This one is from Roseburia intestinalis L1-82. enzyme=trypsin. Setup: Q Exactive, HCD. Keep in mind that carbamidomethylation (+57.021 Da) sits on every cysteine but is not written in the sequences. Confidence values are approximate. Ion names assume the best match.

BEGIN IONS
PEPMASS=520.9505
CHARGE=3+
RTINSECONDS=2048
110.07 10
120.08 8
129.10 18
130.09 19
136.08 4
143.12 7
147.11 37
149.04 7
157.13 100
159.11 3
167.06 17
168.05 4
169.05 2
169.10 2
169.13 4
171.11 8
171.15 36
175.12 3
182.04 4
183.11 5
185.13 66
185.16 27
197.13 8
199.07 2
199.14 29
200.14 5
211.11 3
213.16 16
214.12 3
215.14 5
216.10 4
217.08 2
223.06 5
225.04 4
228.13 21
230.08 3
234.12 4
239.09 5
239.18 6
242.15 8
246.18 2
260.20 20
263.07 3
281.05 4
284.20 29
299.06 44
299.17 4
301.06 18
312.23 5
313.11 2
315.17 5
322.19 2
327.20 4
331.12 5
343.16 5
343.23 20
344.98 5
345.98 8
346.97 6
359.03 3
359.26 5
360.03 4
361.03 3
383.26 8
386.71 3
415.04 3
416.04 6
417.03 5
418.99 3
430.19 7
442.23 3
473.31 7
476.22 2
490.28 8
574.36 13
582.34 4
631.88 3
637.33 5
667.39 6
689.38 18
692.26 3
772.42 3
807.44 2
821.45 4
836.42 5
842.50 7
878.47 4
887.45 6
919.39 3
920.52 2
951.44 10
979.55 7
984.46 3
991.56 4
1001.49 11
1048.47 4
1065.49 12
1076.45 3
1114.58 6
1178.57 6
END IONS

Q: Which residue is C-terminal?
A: K, that is, lysine.

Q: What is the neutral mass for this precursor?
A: The expression (m/z − 1.00728) × 3 evaluates to 1559.830 Da.

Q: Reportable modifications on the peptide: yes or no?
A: Yes, specifically oxidation on M8.

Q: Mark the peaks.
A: 129.10 (y1-H2O), 130.09 (y1-NH3), 147.11 (y1), 157.13 (a2), 185.13 (b2), 260.20 (y2), 284.20 (b3), 312.23 (LVV internal), 313.11 (DTN-H2O internal), 315.17 (TNV internal), 327.20 (VLN internal), 331.12 (DTN internal), 343.16 (LND internal), 359.26 (y3), 383.26 (b4), 430.19 (DTNV internal), 442.23 (VLND internal), 473.31 (y4), 476.22 (y8++), 574.36 (y5), 689.38 (y6), 772.42 (y7-CH4SO), 836.42 (y7), 887.45 (y8-CH4SO), 951.44 (y8), 1001.49 (y9-CH4SO), 1065.49 (y9), 1114.58 (y10-CH4SO), 1178.57 (y10)

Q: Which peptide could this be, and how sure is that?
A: ALVVLNDM[Oxidation]DTNVIK
Match confidence: 99%

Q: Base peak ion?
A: It is a2 at m/z 157.13: the first 2 residues (AL), charge 1+, minus CO.

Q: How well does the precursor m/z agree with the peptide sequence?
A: With a calculated m/z of 520.9482, the error comes to +4.3 ppm.

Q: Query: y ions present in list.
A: y1, y2, y3, y4, y5, y6, y7, y8, y9 and y10.